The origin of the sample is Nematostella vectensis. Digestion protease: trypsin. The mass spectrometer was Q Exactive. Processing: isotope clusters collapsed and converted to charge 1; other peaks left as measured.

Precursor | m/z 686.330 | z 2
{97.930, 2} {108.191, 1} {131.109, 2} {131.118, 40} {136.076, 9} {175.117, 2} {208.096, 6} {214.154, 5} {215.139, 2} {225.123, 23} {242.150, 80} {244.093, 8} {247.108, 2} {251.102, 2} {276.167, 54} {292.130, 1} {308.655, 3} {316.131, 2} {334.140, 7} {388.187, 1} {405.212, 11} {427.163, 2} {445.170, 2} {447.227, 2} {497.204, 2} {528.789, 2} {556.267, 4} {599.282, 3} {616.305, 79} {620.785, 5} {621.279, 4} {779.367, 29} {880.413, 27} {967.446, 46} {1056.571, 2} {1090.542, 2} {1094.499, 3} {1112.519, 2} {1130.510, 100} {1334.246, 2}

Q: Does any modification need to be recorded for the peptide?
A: No, none.

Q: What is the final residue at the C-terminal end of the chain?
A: The residue is arginine (R).

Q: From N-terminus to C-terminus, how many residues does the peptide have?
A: 12 residues in total.

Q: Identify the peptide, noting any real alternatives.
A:
- LQYSTYPAGDTR: near certain, 99%

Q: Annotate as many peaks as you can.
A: Imm-Y (136.076), y1 (175.117), a2 (214.154), b2-NH3 (225.123), b2 (242.150), internal AGD (244.093), internal YS (251.102), y2 (276.167), internal QY (292.130), y6(2+) (308.655), b3-NH3 (388.187), b3 (405.212), y6-NH3 (599.282), y6 (616.305), y11-H2O(2+) (620.785), y11-NH3(2+) (621.279), y7 (779.367), y8 (880.413), y9 (967.446), y10 (1130.510)

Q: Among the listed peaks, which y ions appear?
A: y1, y2, y6, y7, y8, y9 and y10.